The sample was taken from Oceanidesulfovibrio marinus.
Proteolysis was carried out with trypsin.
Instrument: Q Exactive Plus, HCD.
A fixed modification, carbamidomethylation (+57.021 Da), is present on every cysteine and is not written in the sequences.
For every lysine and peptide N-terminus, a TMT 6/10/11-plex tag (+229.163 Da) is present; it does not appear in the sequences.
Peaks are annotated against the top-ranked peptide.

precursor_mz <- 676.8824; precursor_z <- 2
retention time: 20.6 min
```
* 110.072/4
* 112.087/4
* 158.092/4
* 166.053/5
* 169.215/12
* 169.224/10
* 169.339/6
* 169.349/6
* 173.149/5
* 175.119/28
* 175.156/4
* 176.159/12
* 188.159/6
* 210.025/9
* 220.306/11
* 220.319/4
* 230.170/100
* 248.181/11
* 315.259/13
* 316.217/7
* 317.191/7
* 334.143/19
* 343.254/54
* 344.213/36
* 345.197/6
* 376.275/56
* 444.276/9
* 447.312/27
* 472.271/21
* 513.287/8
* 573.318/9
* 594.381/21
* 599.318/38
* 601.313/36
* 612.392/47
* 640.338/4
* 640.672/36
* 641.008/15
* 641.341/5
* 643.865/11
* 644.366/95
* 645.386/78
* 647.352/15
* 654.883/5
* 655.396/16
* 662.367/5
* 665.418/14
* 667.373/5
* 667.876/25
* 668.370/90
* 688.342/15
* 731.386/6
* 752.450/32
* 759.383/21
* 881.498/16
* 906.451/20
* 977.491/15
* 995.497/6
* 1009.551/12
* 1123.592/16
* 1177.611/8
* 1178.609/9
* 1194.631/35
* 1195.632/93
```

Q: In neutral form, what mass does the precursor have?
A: 1351.750 Da, the result of (m/z minus 1.00728) times 2.

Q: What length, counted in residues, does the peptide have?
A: Peptide length = 8 residues.

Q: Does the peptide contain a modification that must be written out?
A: The answer is no.

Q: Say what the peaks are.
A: 376.28 is y1 +K | 447.31 is y2 +A | 594.38 is y3 +F | 665.42 is y4 +A | 752.45 is y5 +S | 881.50 is y6 +E | 1009.55 is y7 +Q | 344.21 is b1 +N | 472.27 is b2 +Q | 601.31 is b3 +E | 688.34 is b4 +S | 759.38 is b5 +A | 906.45 is b6 +F | 977.49 is b7 +A | 316.22 is a1 | 444.28 is a2 | 573.32 is a3 | 731.39 is a5 | 667.88 is precursor-H2O++ | 668.37 is precursor-NH3++ | 230.17 is whole tag

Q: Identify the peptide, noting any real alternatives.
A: NQESAFAK
Chance of being right: 99%
Also possible: n/a

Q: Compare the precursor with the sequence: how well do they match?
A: Theoretical m/z 676.8824; mass error +0.1 ppm.